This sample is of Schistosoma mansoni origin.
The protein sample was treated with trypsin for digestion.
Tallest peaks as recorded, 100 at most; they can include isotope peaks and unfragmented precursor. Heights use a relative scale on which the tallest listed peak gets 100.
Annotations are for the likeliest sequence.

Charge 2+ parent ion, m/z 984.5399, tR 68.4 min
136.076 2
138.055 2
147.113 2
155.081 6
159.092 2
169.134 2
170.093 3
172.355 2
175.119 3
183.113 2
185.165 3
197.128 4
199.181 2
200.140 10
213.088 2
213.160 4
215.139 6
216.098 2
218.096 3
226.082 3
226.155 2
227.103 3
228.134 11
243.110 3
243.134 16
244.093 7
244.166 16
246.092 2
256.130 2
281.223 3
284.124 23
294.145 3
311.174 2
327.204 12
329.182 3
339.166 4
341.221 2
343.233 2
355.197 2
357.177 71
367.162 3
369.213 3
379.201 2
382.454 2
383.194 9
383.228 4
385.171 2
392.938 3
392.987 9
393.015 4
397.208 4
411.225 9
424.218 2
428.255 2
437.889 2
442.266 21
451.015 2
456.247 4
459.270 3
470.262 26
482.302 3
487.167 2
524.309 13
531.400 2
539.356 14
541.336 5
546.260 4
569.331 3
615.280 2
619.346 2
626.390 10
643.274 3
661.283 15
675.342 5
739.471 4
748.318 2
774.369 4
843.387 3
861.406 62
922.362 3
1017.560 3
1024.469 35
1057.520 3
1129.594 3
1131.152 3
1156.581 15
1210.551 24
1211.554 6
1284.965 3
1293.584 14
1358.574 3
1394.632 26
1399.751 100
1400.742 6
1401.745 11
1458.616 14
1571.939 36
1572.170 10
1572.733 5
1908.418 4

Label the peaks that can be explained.
147.11 is y1 +K; 244.17 is y2 +P; 343.23 is y3 +V; 539.36 is y5 +PV; 626.39 is y6 +S; 739.47 is y7 +I; 1017.56 is y9 +YD; 1399.75 is y13; 243.13 is b2 +LE; 357.18 is b3 +N; 470.26 is b4 +L; 569.33 is b5 +V; 226.16 is y2-H2O; 339.17 is b3-H2O; 215.14 is a2; 329.18 is a3; 442.27 is a4; 541.34 is a5; 284.12 is internal PAD; 327.20 is internal NLV; 383.19 is internal VPAD; 383.23 is internal SPVV; 456.25 is internal ENLV; 546.26 is internal PADVY; 661.28 is internal PADVYD; 136.08 is immonium Y

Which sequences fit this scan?
LENLVPADVYDISPVVPK
Conf.: confident, 99%

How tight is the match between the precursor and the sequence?
The theoretical value, m/z 984.5380, yields a relative error of +1.9 ppm.